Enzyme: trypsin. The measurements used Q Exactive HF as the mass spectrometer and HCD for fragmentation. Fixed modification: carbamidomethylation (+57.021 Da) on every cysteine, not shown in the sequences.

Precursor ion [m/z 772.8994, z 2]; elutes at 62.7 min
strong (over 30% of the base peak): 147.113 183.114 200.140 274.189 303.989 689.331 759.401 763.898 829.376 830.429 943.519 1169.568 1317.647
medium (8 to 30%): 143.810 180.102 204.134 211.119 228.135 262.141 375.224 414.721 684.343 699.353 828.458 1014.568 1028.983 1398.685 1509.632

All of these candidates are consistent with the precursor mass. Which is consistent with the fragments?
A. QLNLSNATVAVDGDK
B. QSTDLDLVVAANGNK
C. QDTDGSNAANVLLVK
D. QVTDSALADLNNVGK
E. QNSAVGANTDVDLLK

Select D (QVTDSALADLNNVGK).

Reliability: secure
Matched peaks:
* 147.113 = y1+
* 204.134 = y2+
* 759.401 = y7+
* 830.429 = y8+
* 943.519 = y9+
* 1014.568 = y10+
* 1317.647 = y13+
* 228.135 = b2+
* 1398.685 = b14+
* 200.140 = a2+
* 763.898 = precursor-H2O++